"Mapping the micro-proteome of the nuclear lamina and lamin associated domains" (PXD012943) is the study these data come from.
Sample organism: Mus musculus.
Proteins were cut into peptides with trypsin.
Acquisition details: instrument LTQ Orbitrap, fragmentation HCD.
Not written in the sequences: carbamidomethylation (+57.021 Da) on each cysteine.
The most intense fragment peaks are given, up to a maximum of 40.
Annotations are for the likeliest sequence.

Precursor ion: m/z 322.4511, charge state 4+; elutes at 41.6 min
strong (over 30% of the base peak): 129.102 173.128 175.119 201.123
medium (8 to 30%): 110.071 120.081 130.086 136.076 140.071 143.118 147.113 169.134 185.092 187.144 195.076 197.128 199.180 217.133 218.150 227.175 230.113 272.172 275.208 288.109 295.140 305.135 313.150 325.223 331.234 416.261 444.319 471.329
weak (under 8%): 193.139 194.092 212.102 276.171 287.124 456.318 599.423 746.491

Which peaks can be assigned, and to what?
120.081 -> Imm-F, 129.102 -> y1-H2O, 130.086 -> y1-NH3, 147.113 -> y1, 212.102 -> b2-H2O, 230.113 -> b2, 275.208 -> y2, 313.150 -> b3-H2O, 325.223 -> int(KPV), 471.329 -> y4, 599.423 -> y5, 746.491 -> y6

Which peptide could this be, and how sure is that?
QTTLPFKPVKK (very high, 99%)

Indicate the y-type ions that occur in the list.
y1, y2, y4, y5 and y6.

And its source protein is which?
DNA topoisomerase 2-alpha (Top2a, Q01320), residues 1273 to 1283.